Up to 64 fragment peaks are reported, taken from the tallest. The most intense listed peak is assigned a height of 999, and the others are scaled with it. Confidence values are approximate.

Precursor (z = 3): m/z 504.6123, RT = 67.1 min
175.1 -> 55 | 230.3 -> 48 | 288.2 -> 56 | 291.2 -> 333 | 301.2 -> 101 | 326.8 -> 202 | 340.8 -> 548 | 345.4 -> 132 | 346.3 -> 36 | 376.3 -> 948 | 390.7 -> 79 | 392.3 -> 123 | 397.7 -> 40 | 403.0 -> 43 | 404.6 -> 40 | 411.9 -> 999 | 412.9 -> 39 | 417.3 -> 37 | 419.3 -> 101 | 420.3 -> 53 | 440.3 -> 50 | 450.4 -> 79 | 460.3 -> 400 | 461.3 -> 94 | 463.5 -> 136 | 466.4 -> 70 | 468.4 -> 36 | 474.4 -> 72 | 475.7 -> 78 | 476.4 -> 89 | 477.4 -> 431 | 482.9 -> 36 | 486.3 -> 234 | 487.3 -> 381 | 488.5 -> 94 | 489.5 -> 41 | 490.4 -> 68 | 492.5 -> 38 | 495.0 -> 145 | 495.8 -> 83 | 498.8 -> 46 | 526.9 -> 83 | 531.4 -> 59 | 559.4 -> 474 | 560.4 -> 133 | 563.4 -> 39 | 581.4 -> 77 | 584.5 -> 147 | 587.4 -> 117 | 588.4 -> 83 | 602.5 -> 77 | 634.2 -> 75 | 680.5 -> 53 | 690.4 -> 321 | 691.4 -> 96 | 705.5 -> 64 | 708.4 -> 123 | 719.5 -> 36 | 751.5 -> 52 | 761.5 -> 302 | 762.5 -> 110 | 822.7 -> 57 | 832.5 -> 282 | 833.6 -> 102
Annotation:
175.1: y1 +R
345.4: y3 +VA
460.3: y4 +D
559.4: y5 +V
690.4: y6 +M
761.5: y7 +A
832.5: y8 +A
581.4: b3 +(+229.16)-VHD
291.2: b3²⁺
680.5: b4 +V
340.8: b4²⁺
751.5: b5 +A
376.3: b5²⁺
411.9: b6²⁺ +A
477.4: b7²⁺ +M
526.9: b8²⁺ +V
584.5: b9²⁺ +D
563.4: b3-H2O
301.2: a1
461.3: y4 isotope
560.4: y5 isotope
691.4: y6 isotope
762.5: y7 isotope
833.6: y8 isotope
Putative IDs:
1. (+229.16)-VHDVAAMVDVAR (99%)
Modified residues: a TMT 6/10/11-plex tag on the N-terminus | Theoretical neutral mass: 1510.8129 Da | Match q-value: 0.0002 | Residues whose order the peaks leave open: V1-D3, V10-A11

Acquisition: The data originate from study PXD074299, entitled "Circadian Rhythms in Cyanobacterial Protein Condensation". Biological source: Synechococcus elongatus PCC 7942 = FACHB-805. The proteins were cleaved with trypsin. The fragmentation method was CID, and the measurements were made on Orbitrap Fusion Lumos. The fragment scans are low resolution (about ±0.5 m/z).